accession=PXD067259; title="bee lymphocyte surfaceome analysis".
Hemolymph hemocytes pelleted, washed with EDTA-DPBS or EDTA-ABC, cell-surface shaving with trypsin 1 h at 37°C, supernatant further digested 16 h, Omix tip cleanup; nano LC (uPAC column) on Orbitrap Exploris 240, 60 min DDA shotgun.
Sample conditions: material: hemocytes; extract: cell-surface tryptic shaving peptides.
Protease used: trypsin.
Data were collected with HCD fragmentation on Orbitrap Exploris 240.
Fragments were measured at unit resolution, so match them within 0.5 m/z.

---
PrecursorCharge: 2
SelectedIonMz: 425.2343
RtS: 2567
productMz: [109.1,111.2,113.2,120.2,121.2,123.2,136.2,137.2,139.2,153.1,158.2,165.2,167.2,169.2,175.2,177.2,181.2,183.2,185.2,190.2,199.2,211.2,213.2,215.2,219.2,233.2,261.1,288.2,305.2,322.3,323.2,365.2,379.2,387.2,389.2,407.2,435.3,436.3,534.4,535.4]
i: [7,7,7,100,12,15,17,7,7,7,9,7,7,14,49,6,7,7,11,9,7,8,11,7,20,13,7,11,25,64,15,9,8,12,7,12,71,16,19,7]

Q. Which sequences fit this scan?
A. [Gln->pyro-Glu]-QGFVIFR (confident)

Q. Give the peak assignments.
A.
* 120.2 = imm(F)
* 158.2 = y(1)-NH3
* 169.2 = b(2)
* 175.2 = y(1)
* 288.2 = a(3)
* 305.2 = y(2)-NH3
* 322.3 = y(2)
* 435.3 = y(3)
* 436.3 = y(3) isotope
* 534.4 = y(4)
* 535.4 = y(4) isotope

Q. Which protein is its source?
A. Ribosomal protein L15 (413137, A0A7M7TFK8), residues 57 to 63.

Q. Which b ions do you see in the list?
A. b2.

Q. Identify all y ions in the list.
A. y1, y2, y3 and y4.

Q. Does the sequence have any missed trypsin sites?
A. The peptide contains none.